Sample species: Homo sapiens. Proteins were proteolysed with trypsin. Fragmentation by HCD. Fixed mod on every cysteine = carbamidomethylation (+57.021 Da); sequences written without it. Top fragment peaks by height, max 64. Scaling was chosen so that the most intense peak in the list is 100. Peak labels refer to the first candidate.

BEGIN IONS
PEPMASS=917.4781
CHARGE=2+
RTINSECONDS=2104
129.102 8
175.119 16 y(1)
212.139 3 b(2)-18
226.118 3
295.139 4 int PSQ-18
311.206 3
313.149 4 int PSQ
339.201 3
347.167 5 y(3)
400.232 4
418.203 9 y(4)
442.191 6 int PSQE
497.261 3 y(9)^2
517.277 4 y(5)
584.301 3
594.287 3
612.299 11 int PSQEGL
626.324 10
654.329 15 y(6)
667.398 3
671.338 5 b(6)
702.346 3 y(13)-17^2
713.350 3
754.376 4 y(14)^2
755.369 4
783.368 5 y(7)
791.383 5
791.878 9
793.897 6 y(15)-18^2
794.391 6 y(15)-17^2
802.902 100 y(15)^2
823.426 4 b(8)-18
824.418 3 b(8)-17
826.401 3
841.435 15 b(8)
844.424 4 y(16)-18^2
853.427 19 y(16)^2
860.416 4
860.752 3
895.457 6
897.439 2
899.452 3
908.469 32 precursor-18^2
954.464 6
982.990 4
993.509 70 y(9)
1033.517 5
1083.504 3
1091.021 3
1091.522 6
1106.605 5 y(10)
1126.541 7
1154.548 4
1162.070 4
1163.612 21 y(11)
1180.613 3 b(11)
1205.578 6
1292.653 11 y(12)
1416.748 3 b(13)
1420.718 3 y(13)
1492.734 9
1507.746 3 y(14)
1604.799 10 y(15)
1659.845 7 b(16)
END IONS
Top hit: KTPSQEGLPLEHVAGDR
Certainty: 99%
PTMs: none
Molecular formula: C78H128N24O27
Theoretical neutral mass: 1832.9381 Da
Error: +1.9 ppm
Cleavages seen: 14 of 16
Source protein: tRNA (uracil-5-)-methyltransferase homolog A (TRMT2A, Q8IZ69)
Residues: 375-391
Protein's organism: Homo sapiens
Order not fixed by the main ion series: P9-L10, G15-D16